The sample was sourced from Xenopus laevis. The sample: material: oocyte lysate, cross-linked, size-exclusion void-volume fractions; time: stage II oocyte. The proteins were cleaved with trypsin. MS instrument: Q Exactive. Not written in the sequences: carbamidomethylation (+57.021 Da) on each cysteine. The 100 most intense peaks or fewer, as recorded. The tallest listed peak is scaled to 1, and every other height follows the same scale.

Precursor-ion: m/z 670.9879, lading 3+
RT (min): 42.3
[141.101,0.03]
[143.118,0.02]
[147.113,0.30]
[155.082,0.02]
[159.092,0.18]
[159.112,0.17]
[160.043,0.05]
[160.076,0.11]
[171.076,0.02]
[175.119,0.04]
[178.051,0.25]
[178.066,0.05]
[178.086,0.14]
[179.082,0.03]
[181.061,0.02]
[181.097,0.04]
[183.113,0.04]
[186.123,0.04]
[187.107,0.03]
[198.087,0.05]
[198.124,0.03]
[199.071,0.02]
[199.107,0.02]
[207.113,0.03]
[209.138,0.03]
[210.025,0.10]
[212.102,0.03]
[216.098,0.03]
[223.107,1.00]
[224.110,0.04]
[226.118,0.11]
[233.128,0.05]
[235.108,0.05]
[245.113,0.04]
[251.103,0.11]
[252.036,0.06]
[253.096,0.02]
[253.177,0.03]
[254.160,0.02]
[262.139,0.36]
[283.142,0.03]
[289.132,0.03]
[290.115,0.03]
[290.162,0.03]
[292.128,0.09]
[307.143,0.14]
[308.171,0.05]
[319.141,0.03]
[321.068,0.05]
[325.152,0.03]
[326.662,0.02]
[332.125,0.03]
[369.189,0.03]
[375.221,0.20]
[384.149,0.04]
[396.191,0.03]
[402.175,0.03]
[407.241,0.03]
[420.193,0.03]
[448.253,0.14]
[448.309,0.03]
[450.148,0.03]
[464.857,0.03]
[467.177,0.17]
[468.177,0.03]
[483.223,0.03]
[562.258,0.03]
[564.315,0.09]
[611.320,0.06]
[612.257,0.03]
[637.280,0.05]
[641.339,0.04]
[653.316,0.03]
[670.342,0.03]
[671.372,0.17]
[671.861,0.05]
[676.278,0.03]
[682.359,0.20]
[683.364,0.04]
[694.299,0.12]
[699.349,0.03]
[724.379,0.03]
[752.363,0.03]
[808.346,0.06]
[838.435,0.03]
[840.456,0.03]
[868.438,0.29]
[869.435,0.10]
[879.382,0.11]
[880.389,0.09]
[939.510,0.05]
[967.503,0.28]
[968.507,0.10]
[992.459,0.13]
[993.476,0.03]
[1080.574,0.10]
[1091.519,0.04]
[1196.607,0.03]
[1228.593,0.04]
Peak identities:
a2 223.11
y1 147.11
y3 467.18
y2 307.14
y9 992.46
y6 694.30
y8 879.38
b2 251.10
internal-SFG 292.13
y8 M+1 880.39
y7 808.35
y5 637.28
internal-GIH 308.17
y10 1091.52
y11 1228.59
a2 M+1 224.11
y5^2 319.14
y2-17 290.12
y3-17 450.15
internal-GIHV 407.24
y3 M+1 468.18
y2-18 289.13
Ranking: {"SYQSFGIHVLANGGICCK": "99%"}
PTMs: only the fixed ones | Elemental formula: C87H135N25O26S2 | Error: -1.6 ppm | Bond coverage: 11 of 17 | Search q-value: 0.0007 | Residues the ladder does not order: S1-Y2, Q3-I7, G14-I15